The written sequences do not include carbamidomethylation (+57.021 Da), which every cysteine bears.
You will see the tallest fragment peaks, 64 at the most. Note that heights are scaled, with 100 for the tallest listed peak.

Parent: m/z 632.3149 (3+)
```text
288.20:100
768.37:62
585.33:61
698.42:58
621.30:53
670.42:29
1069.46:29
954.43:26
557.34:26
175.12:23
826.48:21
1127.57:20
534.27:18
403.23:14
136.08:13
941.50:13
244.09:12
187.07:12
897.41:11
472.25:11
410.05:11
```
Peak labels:
175.12 → y1
187.07 → internal-GE
244.09 → internal-QD
288.20 → y2
403.23 → y3
472.25 → b4
534.27 → y4
557.34 → a5
585.33 → b5
621.30 → y5
670.42 → a6
698.42 → b6
768.37 → y6
826.48 → b7
897.41 → y7
941.50 → b8
954.43 → y8
1069.46 → y9
1127.57 → b10
Peptide call: IRDSLLQDGEFSMDLR (0.99)
Mods: none
Theoretical neutral mass: 1893.9255 Da
Precursor mass error: -1.4 ppm
Matched intensity: 96%
Bond coverage: 12 of 15
Cleavage: one end was not made by the enzyme

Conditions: This sample is of Homo sapiens origin. Conditions of this sample: material: neutrophil extracellular trap proteins (nuclease-released); treatment: PMA (phorbol 12-myristate 13-acetate); dose: 50 nM; time: 4 h stimulation; medium: RPMI 1640 with 2% human AB serum. Proteins were cut into peptides with trypsin. Measurements were performed with Q Exactive as the instrument.